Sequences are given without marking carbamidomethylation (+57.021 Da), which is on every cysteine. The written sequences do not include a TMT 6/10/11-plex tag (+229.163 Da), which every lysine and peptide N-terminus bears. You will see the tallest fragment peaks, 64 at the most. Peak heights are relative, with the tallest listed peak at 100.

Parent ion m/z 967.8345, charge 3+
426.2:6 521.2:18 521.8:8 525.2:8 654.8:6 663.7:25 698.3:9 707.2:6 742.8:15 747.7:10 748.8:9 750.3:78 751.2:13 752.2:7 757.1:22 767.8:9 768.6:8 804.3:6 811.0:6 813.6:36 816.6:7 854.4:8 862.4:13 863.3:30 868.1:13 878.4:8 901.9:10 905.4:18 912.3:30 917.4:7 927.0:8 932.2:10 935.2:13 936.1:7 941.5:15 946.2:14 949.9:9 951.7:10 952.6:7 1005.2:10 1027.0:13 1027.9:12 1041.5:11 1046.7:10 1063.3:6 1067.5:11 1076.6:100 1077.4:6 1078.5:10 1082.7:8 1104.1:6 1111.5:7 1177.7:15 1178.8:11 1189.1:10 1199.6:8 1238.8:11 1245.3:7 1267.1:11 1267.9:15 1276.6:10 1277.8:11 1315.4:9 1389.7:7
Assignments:
m/z 1076.6: b18^2+
m/z 750.3: y7
m/z 813.6: b13^2+
m/z 863.3: b14^2+
m/z 912.3: b15^2+
m/z 663.7: b10^2+
m/z 757.1: b12^2+
m/z 521.2: b7^2+
m/z 1177.7: y11
m/z 751.2: y7 13C
m/z 1027.0: b17^2+
m/z 1238.8: b21^2+
m/z 1041.5: b7
m/z 1178.8: y11 13C
m/z 1267.1: b22^2+
m/z 1276.6: y12
m/z 1189.1: b20^2+
m/z 1078.5: y10
m/z 525.2: y5
m/z 1389.7: y13
m/z 426.2: y4
Best candidate: DRPQEADGIDSVIVVDNVPQVGPD[Dehydrated]R
Posterior probability: 0.85
Modifications: dehydration on D24
Monoisotopic mass: 2900.4831 Da
Precursor error: -0.5 ppm
Bonds covered: 11 of 24
Observed mass: 2900.482 Da
Order not shown by the fragments: D1-D7, G8-D10, S11-V12, D16-N17, P19-Q20, P23-R25

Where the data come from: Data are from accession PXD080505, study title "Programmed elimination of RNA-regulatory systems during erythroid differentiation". The study covers Homo sapiens and Mus musculus. Sample conditions: material: sorted blood reticulocytes; method: TMT multiplexed, SPS-MS3 with FAIMS; fraction: BPRP fraction 05. The digestion used trypsin. Fragmentation by CID. Low-resolution MS/MS; allow 0.5 m/z on fragment masses.